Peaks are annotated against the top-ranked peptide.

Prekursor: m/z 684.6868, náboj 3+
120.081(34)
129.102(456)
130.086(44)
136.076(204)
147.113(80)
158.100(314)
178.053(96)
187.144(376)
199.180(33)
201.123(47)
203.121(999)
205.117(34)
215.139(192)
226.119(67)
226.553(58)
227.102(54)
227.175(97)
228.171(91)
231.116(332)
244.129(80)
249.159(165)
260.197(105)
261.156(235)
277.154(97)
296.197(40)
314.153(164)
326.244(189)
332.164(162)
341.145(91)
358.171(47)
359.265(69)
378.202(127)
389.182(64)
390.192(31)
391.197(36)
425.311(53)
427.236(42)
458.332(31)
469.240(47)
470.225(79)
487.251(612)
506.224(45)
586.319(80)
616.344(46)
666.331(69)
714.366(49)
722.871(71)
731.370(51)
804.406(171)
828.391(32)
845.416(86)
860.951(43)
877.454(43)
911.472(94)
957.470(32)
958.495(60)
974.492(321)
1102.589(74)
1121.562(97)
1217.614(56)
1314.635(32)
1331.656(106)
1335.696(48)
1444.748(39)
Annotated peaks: 147.113 = y1 +K; 261.156 = y2 +N; 487.251 = y4 +PE; 244.129 = y4++; 586.319 = y5 +V; 974.492 = y8 +PYQ; 1102.589 = y9 +K; 1217.614 = y10 +D; 1331.656 = y11 +N; 666.331 = y11++; 1444.748 = y12 +I; 722.871 = y12++; 804.406 = y13++ +Y; 860.951 = y14++ +I; 911.472 = y15++ +T; 231.116 = b2 +MV; 332.164 = b3 +T; 129.102 = y1-H2O; 130.086 = y1-NH3; 469.240 = y4-H2O; 470.225 = y4-NH3; 957.470 = y8-NH3; 1314.635 = y11-NH3; 314.153 = b3-H2O; 427.236 = b4-H2O; 203.121 = a2; 187.144 = TI-CO internal; 201.123 = VT internal; 215.139 = TI internal; 227.102 = PE internal; 249.159 = IY-CO internal; 277.154 = IY internal; 341.145 = PEN internal; 358.171 = NDK internal; 378.202 = TIY internal; 389.182 = PYQ internal; 391.197 = YIN internal; 506.224 = YIND internal; 136.076 = immonium Y
Candidate: MVTIYINDKPYQVPENK [99%]
Mods: none
Formula: C93H146N22O28S
Precursor mass error: -0.6 ppm
Explained intensity: 77%
Bonds covered: 12 of 16
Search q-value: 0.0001
Source protein: Hydrogenase, Fe-only (Ferpe_0292, H9UA90)
Position in protein: 1-17
Species: Fervidobacterium pennivorans

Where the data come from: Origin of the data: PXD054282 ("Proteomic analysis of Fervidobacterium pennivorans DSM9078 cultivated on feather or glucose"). The sample under study is from Fervidobacterium pennivorans DSM 9078. Recorded for this sample: strain: DSM 9078; genome: CP003260. Protease: trypsin. Tandem mass spectra were obtained on Orbitrap Exploris 480.